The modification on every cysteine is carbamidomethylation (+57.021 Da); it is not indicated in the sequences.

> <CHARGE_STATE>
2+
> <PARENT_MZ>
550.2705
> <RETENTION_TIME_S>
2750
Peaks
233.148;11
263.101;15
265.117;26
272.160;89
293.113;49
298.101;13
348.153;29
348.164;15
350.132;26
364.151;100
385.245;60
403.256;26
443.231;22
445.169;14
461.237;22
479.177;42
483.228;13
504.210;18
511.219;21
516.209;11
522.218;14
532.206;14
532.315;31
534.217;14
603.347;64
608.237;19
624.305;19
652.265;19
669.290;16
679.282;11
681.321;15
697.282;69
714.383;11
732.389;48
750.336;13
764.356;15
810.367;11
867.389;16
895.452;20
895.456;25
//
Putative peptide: DAYEAFLGTL
Probability correct: 0.99
Mods: none; Precursor mass error: +2.8 ppm; Organism: Caulobacter vibrioides; Observed mass: 1098.526 Da; Residues the ladder does not order: D1-Y3, A5-F6, T9-L10
Annotated peaks:
233.148,y2
265.117,internal YE-CO
272.160,y3-H2O
293.113,internal YE
348.153,internal EAF
350.132,b3
364.151,internal AYE
385.245,y4-H2O
403.256,y4
461.237,internal EAFL
479.177,b4
511.219,internal YEAF
532.206,b5-H2O
532.315,y5-H2O
603.347,y6-H2O
669.290,a6
697.282,b6
732.389,y7-H2O
810.367,b7
867.389,b8
895.456,y8-H2O

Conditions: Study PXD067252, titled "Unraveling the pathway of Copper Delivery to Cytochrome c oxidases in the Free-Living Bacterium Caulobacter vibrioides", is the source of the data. Species: Caulobacter vibrioides NA1000. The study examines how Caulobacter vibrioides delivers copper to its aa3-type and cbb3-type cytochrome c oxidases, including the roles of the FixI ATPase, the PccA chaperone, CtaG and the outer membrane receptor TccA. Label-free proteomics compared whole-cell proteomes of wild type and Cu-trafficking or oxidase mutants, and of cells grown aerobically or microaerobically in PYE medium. Digestion of the proteins employed trypsin. Data acquired on timsTOF Pro.